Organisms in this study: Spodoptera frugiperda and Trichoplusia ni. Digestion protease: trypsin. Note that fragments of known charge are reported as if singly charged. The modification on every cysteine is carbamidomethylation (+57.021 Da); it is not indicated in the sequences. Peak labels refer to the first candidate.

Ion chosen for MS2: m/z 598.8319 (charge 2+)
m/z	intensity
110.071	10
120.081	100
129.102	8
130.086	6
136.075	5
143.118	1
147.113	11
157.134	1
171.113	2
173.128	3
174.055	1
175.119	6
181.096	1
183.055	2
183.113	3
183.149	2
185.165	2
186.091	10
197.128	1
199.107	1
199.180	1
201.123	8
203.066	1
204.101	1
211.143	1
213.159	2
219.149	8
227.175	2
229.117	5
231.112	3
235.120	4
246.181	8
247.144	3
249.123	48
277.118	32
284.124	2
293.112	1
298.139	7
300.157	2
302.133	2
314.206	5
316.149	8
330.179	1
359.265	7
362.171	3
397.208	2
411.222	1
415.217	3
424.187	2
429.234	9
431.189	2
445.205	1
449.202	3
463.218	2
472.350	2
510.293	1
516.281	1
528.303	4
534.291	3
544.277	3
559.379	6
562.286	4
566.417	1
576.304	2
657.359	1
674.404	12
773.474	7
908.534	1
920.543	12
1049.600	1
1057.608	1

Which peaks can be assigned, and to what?
147.113: y1; 246.181: y2; 359.265: y3; 472.350: y4; 559.379: y5; 674.404: y6; 773.474: y7; 920.543: y8; 277.118: b2; 424.187: b3; 129.102: y1-H2O; 130.086: y1-NH3; 249.123: a2; 173.128: int SL-CO; 183.113: int SL-H2O; 185.165: int LV-CO; 199.180: int LL-CO; 201.123: int SL; 203.066: int DS; 213.159: int LV; 219.149: int FV-CO; 227.175: int LL; 247.144: int FV; 284.124: int VDS-H2O; 298.139: int DSL-H2O; 302.133: int VDS; 314.206: int SLL; 316.149: int DSL; 362.171: int FVD; 415.217: int VDSL; 429.234: int DSLL; 449.202: int FVDS; 120.081: immonium F

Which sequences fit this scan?
FEFVDSLLVK (prob. 99%)